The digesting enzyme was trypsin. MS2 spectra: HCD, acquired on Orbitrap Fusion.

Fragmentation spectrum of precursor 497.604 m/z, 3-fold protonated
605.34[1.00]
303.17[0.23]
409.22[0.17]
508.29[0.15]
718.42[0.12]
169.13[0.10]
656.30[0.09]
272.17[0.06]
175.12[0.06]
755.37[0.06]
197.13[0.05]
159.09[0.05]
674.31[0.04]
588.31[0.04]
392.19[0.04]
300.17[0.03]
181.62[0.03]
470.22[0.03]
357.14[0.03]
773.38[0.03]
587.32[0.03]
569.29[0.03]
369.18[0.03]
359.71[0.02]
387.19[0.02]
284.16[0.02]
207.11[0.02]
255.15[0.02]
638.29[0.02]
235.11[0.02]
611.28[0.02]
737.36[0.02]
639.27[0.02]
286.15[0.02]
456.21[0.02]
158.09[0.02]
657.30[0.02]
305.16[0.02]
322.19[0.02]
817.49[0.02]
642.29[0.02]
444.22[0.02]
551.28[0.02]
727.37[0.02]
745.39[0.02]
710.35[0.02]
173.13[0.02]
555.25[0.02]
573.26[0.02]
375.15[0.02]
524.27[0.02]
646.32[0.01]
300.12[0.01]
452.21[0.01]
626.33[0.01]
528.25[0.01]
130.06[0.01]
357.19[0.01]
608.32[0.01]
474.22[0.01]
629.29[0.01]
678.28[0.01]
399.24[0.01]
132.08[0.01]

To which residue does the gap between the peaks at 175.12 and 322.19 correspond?
The two peaks differ by 147.07; this matches phenylalanine (F), residue mass 147.07.

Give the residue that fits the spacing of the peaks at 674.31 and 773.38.
It works out to 99.07, which fits valine (V) (residue mass 99.07).

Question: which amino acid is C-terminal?
R, arginine.

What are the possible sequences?
* WLGSETVLPVSFR | 0.99

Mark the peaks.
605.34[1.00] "y5"
303.17[0.23] "y5++"
409.22[0.17] "y3"
508.29[0.15] "y4"
718.42[0.12] "y6"
169.13[0.10] "internal PV-CO"
656.30[0.09] "b6-H2O"
272.17[0.06] "a2"
175.12[0.06] "y1"
755.37[0.06] "b7-H2O"
197.13[0.05] "internal PV"
159.09[0.05] "imm. W"
674.31[0.04] "b6"
588.31[0.04] "y5-NH3"
392.19[0.04] "y3-NH3"
300.17[0.03] "b2"
181.62[0.03] "?"
470.22[0.03] "?"
357.14[0.03] "?"
773.38[0.03] "b7"
587.32[0.03] "?"
569.29[0.03] "?"
369.18[0.03] "?"
359.71[0.02] "y6++"
387.19[0.02] "?"
284.16[0.02] "internal PVS"
207.11[0.02] "internal SF-CO"
255.15[0.02] "?"
638.29[0.02] "?"
235.11[0.02] "internal SF"
611.28[0.02] "?"
737.36[0.02] "?"
639.27[0.02] "?"
286.15[0.02] "?"
456.21[0.02] "?"
158.09[0.02] "y1-NH3"
657.30[0.02] "?"
305.16[0.02] "y2-NH3"
322.19[0.02] "y2"
817.49[0.02] "y7"
642.29[0.02] "?"
444.22[0.02] "b4"
551.28[0.02] "?"
727.37[0.02] "?"
745.39[0.02] "?"
710.35[0.02] "?"
173.13[0.02] "?"
555.25[0.02] "b5-H2O"
573.26[0.02] "b5"
375.15[0.02] "internal GSET"
524.27[0.02] "?"
646.32[0.01] "a6"
300.12[0.01] "?"
452.21[0.01] "?"
626.33[0.01] "?"
528.25[0.01] "?"
130.06[0.01] "?"
357.19[0.01] "b3"
608.32[0.01] "?"
474.22[0.01] "?"
629.29[0.01] "?"
678.28[0.01] "?"
399.24[0.01] "?"
132.08[0.01] "?"

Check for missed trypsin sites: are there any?
Missed sites: 0.

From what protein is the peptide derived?
DExH-box ATP-dependent RNA helicase DExH12 (BRR2A, Q9SYP1), residues 1299 to 1311 (not unique: other genes encoding it, 3).

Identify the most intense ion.
Peak at m/z 605.34, assigned y5: the last 5 residues (PVSFR), charge 1+.

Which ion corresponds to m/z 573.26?
m/z: 573.26 | Ion: b5 | Description: the first 5 residues (WLGSE), charge 1+